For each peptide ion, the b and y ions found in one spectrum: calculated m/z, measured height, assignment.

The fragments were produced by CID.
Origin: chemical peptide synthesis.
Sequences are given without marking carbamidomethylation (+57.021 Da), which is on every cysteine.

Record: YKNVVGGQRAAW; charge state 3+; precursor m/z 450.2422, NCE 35
136.074 2 imm. Y
205.097 26 y1
276.134 11 y2
292.166 2 b2
302.676 32 b5^2+
316.169 3 y5^2+
331.187 2 b6^2+
344.680 8 y6^2+
347.171 2 y3
359.698 3 b7^2+
373.191 26 y7^2+
406.208 1 b3
422.725 6 y8^2+
423.727 5 b8^2+
501.778 10 b9^2+
503.272 7 y4
505.277 20 b4
529.281 4 y10^2+
537.296 19 b10^2+
572.815 100 b11^2+
593.328 2 y11^2+
604.345 21 b5
631.331 5 y5
661.367 4 b6
688.353 6 y6
745.374 59 y7

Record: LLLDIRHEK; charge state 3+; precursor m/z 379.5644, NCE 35
227.175 11 b2
341.703 59 y5^2+
399.217 2 y6^2+
455.759 100 y7^2+
512.301 15 y8^2+

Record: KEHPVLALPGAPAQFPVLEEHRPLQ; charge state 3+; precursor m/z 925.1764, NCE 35
325.690 1 y5^2+
357.213 5 y3
388.227 1 b7^2+
395.204 15 b3
444.769 3 b8^2+
454.733 2 y7^2+
511.275 4 y8^2+
513.314 11 y4
521.806 9 b10^2+
557.324 4 b11^2+
560.809 3 y9^2+
591.325 4 b5
605.851 5 b12^2+
609.336 31 y10^2+
641.369 5 b13^2+
650.373 25 y5
682.870 18 y11^2+
704.409 11 b6
705.399 22 b14^2+
746.899 6 y12^2+
775.446 14 b7
778.933 34 b15^2+
779.416 46 y6
782.418 24 y13^2+
827.459 14 b16^2+
830.944 63 y14^2+
866.462 14 y15^2+
876.993 23 b17^2+
888.530 69 b8
894.973 12 y16^2+
908.458 34 y7
933.535 5 b18^2+
943.500 56 y17^2+
985.583 6 b9
998.057 14 b19^2+
1000.042 30 y18^2+
1021.543 17 y8
1035.560 27 y19^2+
1042.604 7 b10
1062.578 12 b20^2+
1092.102 11 y20^2+
1113.641 40 b11
1120.611 10 y9
1131.108 8 b21^2+
1141.636 25 y21^2+
1190.163 100 y22^2+
1209.158 31 b22^2+
1210.694 10 b12
1217.664 94 y10
1257.684 7 b23^2+
1258.692 8 y23^2+
1281.731 7 b13
1314.226 33 b24^2+
1323.214 10 y24^2+
1364.732 18 y11
1409.790 8 b14
1492.791 3 y12
1556.858 16 b15
1563.828 2 y13
1660.881 8 y14
1885.992 5 y17

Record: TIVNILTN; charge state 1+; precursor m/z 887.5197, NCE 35
347.193 4 y3
428.250 15 b4
460.277 10 y4
541.334 98 b5
574.320 19 y5
654.419 100 b6
673.388 21 y6
755.466 99 b7

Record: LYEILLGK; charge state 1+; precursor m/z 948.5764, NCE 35
277.155 7 b2
317.218 21 y3
406.197 58 b3
430.302 33 y4
519.281 83 b4
543.386 26 y5
632.365 100 b5
672.429 17 y6
745.449 56 b6
802.471 14 b7
835.492 4 y7

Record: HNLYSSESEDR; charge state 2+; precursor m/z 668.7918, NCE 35
252.109 42 b2
290.146 14 y2
365.193 19 b3
419.188 1 y3
506.221 18 y4
528.257 17 b4
600.262 1 y10^2+
615.289 5 b5
635.263 5 y5
702.321 1 b6
722.295 19 y6
809.327 66 y7
831.363 10 b7
918.395 1 b8
972.391 95 y8
1047.438 13 b9
1085.475 100 y9
1162.465 14 b10
1199.517 61 y10

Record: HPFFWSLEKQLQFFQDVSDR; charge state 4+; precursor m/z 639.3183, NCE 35
235.119 2 b2
290.146 3 y2
296.140 2 y5^2+
358.171 2 b5^2+
360.170 8 y6^2+
377.178 23 y3
391.534 2 b9^3+
401.687 5 b6^2+
433.704 10 y7^2+
458.229 2 b7^2+
471.915 12 b11^3+
476.246 16 y4
504.260 2 y12^3+
507.238 16 y8^2+
514.602 12 b12^3+
522.751 3 b8^2+
529.256 2 b4
547.274 2 y13^3+
563.624 34 b13^3+
571.267 3 y9^2+
584.969 15 y14^3+
586.798 5 b9^2+
591.273 47 y5
612.647 14 b14^3+
613.979 4 y15^3+
627.809 8 y10^2+
650.827 4 b10^2+
655.333 9 b15^3+
691.839 2 y11^2+
693.676 12 b16^3+
707.369 10 b11^2+
715.335 6 b5
719.332 41 y6
725.029 2 y17^3+
726.698 17 b17^3+
755.886 9 y12^2+
771.399 69 b12^2+
774.051 3 y18^3+
802.367 5 b6
806.402 2 y19^3+
820.407 5 y13^2+
844.933 100 b13^2+
866.400 10 y7
876.949 5 y14^2+
915.451 4 b7
918.467 25 b14^2+
920.465 3 y15^2+
982.496 8 b15^2+
1013.469 4 y8
1040.010 16 b16^2+
1044.494 5 b8

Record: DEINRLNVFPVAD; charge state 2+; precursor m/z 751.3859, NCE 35
245.077 1 b2
401.203 42 y4
548.271 75 y5
551.288 3 b9^2+
599.814 12 b10^2+
628.305 10 b5
629.351 5 y11^2+
647.340 4 y6
649.349 33 b11^2+
684.867 42 b12^2+
741.389 7 b6
761.383 1 y7
855.432 6 b7
874.467 2 y8
954.500 100 b8
1030.568 2 y9
1101.569 93 b9
1144.611 2 y10
1297.690 3 b11

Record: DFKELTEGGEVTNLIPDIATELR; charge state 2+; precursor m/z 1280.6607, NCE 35
518.293 2 y4
520.240 1 b4
589.330 5 y5
633.324 2 b5
702.414 20 y6
817.441 2 y7
863.415 3 b7
914.494 100 y8
920.436 1 b8
977.457 1 b9
1021.044 1 y19^2+
1022.018 1 b19^2+
1027.578 18 y9
1106.500 3 b10
1137.063 2 b21^2+
1140.662 5 y10
1149.613 4 y21^2+
1193.605 1 b22^2+
1205.568 6 b11
1223.147 22 y22^2+
1254.705 8 y11
1306.616 2 b12
1355.753 14 y12
1420.659 3 b13
1454.821 6 y13
1533.743 8 b14
1583.864 3 y14
1640.885 4 y15
1646.827 32 b15
1697.907 13 y16
1826.949 4 y17
1858.907 5 b17
1927.997 4 y18
1971.991 2 b18

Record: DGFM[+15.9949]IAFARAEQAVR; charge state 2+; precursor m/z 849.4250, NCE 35
473.283 17 y4
616.349 4 y11^2+
673.363 6 y6
791.912 100 y14^2+
1225.567 13 b11
1523.731 9 b14

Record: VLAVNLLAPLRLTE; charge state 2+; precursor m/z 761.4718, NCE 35
249.108 2 y2
284.197 3 b3
362.192 2 y3
383.265 2 b4
497.308 5 b5
518.293 8 y4
570.343 1 y10^2+
580.879 9 b11^2+
610.392 18 b6
619.877 2 y11^2+
631.377 6 y5
637.421 11 b12^2+
655.396 5 y12^2+
687.945 45 b13^2+
711.938 9 y13^2+
723.476 29 b7
728.430 100 y6
794.513 34 b8
799.467 59 y7
891.566 1 b9
912.551 32 y8
1004.650 7 b10
1025.635 6 y9
1139.678 13 y10
1160.751 8 b11
1238.747 3 y11
1273.835 11 b12
1309.784 2 y12

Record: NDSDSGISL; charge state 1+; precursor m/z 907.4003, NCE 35
317.109 2 b3
432.136 4 b4
476.271 5 y5
519.168 4 b5
576.190 6 b6
591.298 4 y6
678.330 4 y7
689.274 100 b7
776.306 41 b8
793.357 2 y8